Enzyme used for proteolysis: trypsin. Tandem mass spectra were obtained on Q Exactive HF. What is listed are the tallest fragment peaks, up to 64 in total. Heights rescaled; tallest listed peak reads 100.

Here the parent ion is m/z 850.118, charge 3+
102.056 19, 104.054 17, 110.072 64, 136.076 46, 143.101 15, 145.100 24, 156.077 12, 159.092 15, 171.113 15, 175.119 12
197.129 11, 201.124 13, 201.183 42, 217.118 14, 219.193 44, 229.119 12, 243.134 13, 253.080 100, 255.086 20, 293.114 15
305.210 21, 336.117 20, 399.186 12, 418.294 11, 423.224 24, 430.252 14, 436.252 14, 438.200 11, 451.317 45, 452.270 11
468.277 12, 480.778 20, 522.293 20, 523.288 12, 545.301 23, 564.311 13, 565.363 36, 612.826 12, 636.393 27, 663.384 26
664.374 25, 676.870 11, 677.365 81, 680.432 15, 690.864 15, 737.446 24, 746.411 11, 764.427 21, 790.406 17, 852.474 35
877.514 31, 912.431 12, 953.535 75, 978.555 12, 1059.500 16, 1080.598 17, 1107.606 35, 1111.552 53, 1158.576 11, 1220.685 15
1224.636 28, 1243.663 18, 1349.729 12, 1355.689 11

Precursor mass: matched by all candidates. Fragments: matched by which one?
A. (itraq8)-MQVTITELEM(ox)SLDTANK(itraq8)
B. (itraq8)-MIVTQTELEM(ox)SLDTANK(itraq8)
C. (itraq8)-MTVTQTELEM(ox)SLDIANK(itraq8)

A ((itraq8)-MQVTITELEM(ox)SLDTANK(itraq8)). Matched b and y ions per candidate: 14 for A, 11 for B and 4 for C.

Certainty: very high
Marked peaks: y1 = 451.317, y2 = 565.363, y3 = 636.393, y4 = 737.446, y5 = 852.474, b1 = 436.252, b2 = 564.311, b3 = 663.384, b4 = 764.427, b5 = 877.514, b6 = 978.555, b7 = 1107.606, b8 = 1220.685, b9 = 1349.729, b4-18 = 746.411, Imm-E = 102.056, Imm-M = 104.054, cleaved tag = 305.210